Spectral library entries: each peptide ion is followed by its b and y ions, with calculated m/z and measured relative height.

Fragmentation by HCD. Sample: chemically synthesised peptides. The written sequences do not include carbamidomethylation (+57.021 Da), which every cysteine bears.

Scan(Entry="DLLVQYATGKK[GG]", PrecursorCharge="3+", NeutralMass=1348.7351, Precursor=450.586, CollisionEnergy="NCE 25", peak_mz=[229.118, 261.156, 274.164, 309.682, 342.202, 389.251, 441.271, 455.243, 504.777, 547.320, 561.319, 569.329, 618.357, 732.393, 781.420, 803.430, 909.479, 1008.547], height=[100, 11, 5, 3, 45, 10, 12, 25, 22, 76, 24, 7, 81, 7, 91, 1, 20, 2], annotation=["b(2)", "y(1)", "y(4)(2+)", "y(5)(2+)", "b(3)", "y(2)", "b(4)", "y(7)(2+)", "y(8)(2+)", "y(4)", "y(9)(2+)", "b(5)", "y(5)", "b(6)", "y(6)", "b(7)", "y(7)", "y(8)"])

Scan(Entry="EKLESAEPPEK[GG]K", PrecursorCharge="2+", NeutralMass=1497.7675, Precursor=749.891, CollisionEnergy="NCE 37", peak_mz=[147.113, 258.145, 371.229, 389.251, 500.271, 518.293, 615.346, 658.341, 712.399, 787.383, 841.441, 912.479, 999.511, 1110.531, 1128.553, 1241.637], height=[5, 7, 16, 17, 5, 3, 19, 2, 100, 2, 3, 4, 9, 3, 8, 5], annotation=["y(1)", "b(2)", "b(3)", "y(2)", "b(4)", "y(3)", "y(4)", "b(6)", "y(5)", "b(7)", "y(6)", "y(7)", "y(8)", "b(10)", "y(9)", "y(10)"])

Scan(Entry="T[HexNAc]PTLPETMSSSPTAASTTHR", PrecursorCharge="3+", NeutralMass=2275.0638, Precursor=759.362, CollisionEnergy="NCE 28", peak_mz=[175.119, 301.156, 471.244, 514.760, 601.305, 672.342, 717.836, 743.379, 830.883, 844.427, 887.425, 937.949, 941.480, 986.476, 1028.512, 1115.544, 1202.576, 1434.664, 1660.760], height=[3, 2, 24, 3, 10, 12, 3, 5, 100, 3, 12, 11, 32, 8, 28, 12, 11, 4, 27], annotation=["y(1)", "y(5)(2+)", "y(9)(2+)", "y(10)(2+)", "y(5)", "y(6)", "y(14)(2+)", "y(7)", "y(16)(2+)", "y(8)", "y(17)(2+)", "y(18)(2+)", "y(9)", "y(19)(2+)", "y(10)", "y(11)", "y(12)", "y(14)", "y(16)"])

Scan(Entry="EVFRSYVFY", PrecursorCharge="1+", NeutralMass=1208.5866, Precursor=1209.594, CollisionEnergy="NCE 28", peak_mz=[229.118, 329.150, 376.187, 532.288, 619.320, 782.383, 834.414, 881.452, 981.483, 1028.520, 1080.551], height=[6, 8, 6, 73, 23, 17, 10, 35, 10, 100, 69], annotation=["b(2)", "y(2)", "b(3)", "b(4)", "b(5)", "b(6)", "y(6)", "b(7)", "y(7)", "b(8)", "y(8)"])

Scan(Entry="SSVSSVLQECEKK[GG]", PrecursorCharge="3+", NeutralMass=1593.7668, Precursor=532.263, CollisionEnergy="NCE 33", peak_mz=[175.071, 261.156, 274.140, 339.666, 361.172, 389.251, 468.216, 518.293, 524.758, 547.272, 574.292, 617.808, 661.324, 678.324, 710.859, 807.367, 935.425, 1048.509, 1147.578, 1234.610, 1321.642], height=[61, 31, 56, 4, 15, 34, 11, 24, 32, 8, 6, 9, 30, 64, 9, 100, 71, 61, 8, 5, 4], annotation=["b(2)", "y(1)", "b(3)", "y(4)(2+)", "b(4)", "y(2)", "y(6)(2+)", "y(3)", "y(7)(2+)", "b(6)", "y(8)(2+)", "y(9)(2+)", "y(10)(2+)", "y(4)", "y(11)(2+)", "y(5)", "y(6)", "y(7)", "y(8)", "y(9)", "y(10)"])

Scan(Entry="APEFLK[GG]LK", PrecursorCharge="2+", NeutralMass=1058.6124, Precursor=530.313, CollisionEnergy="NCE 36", peak_mz=[147.113, 169.097, 260.197, 298.140, 445.208, 494.795, 502.335, 558.292, 615.419, 762.487, 800.430, 891.530, 988.583], height=[14, 34, 19, 17, 4, 62, 59, 1, 47, 100, 1, 84, 11], annotation=["y(1)", "b(2)", "y(2)", "b(3)", "b(4)", "y(7)(2+)", "y(3)", "b(5)", "y(4)", "y(5)", "b(6)", "y(6)", "y(7)"])

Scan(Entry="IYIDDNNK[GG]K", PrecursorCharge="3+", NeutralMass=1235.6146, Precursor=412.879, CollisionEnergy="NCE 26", peak_mz=[147.113, 277.155, 309.172, 366.685, 389.251, 390.239, 424.199, 480.741, 503.294, 562.273, 617.337, 620.293, 732.363, 734.336, 847.390, 848.378, 960.474], height=[7, 51, 1, 3, 12, 3, 9, 19, 13, 10, 14, 2, 31, 4, 100, 31, 6], annotation=["y(1)", "b(2)", "y(4)(2+)", "y(5)(2+)", "y(2)", "b(3)", "y(6)(2+)", "y(7)(2+)", "y(3)", "y(8)(2+)", "y(4)", "b(5)", "y(5)", "b(6)", "y(6)", "b(7)", "y(7)"])

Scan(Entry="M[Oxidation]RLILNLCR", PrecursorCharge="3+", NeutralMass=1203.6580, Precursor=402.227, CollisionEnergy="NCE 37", peak_mz=[152.576, 175.119, 209.118, 304.144, 335.150, 417.228, 448.234, 530.312, 562.277, 643.396, 675.361, 757.439], height=[3, 74, 3, 49, 52, 75, 49, 100, 92, 11, 20, 8], annotation=["b(2)(2+)", "y(1)", "b(3)(2+)", "b(2)", "y(2)", "b(3)", "y(3)", "b(4)", "y(4)", "b(5)", "y(5)", "b(6)"])

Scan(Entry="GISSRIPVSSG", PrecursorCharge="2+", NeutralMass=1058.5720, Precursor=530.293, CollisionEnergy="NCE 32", peak_mz=[163.071, 171.113, 250.103, 258.145, 307.685, 356.211, 405.745, 446.225, 449.261, 501.278, 559.309, 614.362, 711.415, 715.410, 802.442, 810.483, 889.474, 897.515], height=[47, 17, 24, 2, 2, 11, 2, 17, 2, 32, 2, 34, 4, 3, 13, 65, 100, 34], annotation=["y(2)", "b(2)", "y(3)", "b(3)", "b(6)(2+)", "b(7)(2+)", "b(8)(2+)", "y(5)", "b(9)(2+)", "b(5)", "y(6)", "b(6)", "b(7)", "y(7)", "y(8)", "b(8)", "y(9)", "b(9)"])

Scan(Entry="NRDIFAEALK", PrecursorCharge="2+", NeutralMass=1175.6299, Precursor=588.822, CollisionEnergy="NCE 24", peak_mz=[147.113, 260.197, 271.151, 331.234, 386.178, 423.709, 459.227, 460.277, 499.262, 515.769, 531.314, 646.331, 678.382, 717.368, 791.466, 846.410, 906.493, 917.448, 1030.532], height=[65, 37, 8, 40, 8, 28, 43, 8, 5, 7, 8, 9, 6, 14, 9, 65, 10, 94, 100], annotation=["y(1)", "y(2)", "b(2)", "y(3)", "b(3)", "b(7)(2+)", "b(8)(2+)", "y(4)", "b(4)", "b(9)(2+)", "y(5)", "b(5)", "y(6)", "b(6)", "y(7)", "b(7)", "y(8)", "b(8)", "b(9)"])